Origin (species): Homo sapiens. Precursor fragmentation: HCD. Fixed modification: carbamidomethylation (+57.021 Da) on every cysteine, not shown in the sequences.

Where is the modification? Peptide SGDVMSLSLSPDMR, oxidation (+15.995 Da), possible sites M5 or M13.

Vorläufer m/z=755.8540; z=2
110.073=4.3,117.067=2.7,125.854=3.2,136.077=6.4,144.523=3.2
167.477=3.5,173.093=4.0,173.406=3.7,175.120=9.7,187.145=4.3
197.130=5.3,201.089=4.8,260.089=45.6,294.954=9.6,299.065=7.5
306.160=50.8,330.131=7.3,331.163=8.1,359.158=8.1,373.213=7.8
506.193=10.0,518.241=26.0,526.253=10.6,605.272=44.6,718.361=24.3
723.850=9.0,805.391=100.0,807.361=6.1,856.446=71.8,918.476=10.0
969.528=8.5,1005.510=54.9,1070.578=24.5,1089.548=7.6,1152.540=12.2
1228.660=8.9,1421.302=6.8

Putting the modification on M5 matches y2 at 306.160, y7 at 805.391 and y9 at 1005.510; putting it on M13 does not. site: M5 | peptide: SGDVM(+15.99)SLSLSPDMR.

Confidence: very high, 99%
Peaks accounted for: 117.067 a2; 175.120 y1; 260.089 b3; 306.160 y2; 331.163 a4; 359.158 b4; 506.193 b5; 518.241 y4; 605.272 y5; 718.361 y6; 723.850 precursor-CH4SO++; 805.391 y7; 918.476 y8; 1005.510 y9; 1152.540 y10